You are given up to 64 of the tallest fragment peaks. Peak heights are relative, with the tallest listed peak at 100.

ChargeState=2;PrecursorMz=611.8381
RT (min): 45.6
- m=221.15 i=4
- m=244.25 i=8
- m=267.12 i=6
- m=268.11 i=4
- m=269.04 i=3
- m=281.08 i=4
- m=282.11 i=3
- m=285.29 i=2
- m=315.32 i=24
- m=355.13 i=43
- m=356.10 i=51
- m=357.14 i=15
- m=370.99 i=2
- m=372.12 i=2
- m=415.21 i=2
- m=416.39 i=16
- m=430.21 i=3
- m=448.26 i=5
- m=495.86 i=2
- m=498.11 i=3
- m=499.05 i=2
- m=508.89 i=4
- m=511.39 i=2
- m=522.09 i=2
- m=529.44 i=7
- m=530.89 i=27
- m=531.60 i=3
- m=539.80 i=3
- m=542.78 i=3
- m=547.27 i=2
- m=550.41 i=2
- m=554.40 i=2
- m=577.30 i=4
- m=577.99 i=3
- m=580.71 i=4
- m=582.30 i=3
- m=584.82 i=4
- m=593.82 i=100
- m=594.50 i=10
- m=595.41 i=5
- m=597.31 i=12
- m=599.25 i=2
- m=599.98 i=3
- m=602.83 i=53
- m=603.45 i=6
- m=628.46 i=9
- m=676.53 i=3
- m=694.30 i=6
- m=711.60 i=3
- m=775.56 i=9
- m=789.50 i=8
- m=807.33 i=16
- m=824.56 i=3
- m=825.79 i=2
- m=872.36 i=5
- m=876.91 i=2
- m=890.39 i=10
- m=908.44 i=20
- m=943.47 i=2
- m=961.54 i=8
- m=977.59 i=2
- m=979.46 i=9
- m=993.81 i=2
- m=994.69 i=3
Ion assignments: {"244.25": "y2", "315.32": "y3", "416.39": "y4", "529.44": "y5", "628.46": "y6", "775.56": "y7", "977.59": "y9", "448.26": "b5", "694.30": "b7", "807.33": "b8", "908.44": "b9", "979.46": "b10", "511.39": "y5-H2O", "530.89": "y10-H2O^2", "430.21": "b5-H2O", "577.30": "b6-H2O", "676.53": "b7-H2O", "789.50": "b8-H2O", "890.39": "b9-H2O", "961.54": "b10-H2O", "602.83": "parent-H2O^2"}
Top candidate: GSTTTFVLTAPK - very strong, 99%
Modifications: none; Formula: C55H91N13O18; Backbone bonds with an ion: 7 of 11; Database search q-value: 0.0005; Measured neutral mass: 1221.662 Da; Order taken from the database: G1-T3, P11-K12

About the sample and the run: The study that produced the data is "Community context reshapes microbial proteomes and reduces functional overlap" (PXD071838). Digestion was done with trypsin. Peptide fragmentation: CID. MS2 resolution: low (0.5 m/z tolerance).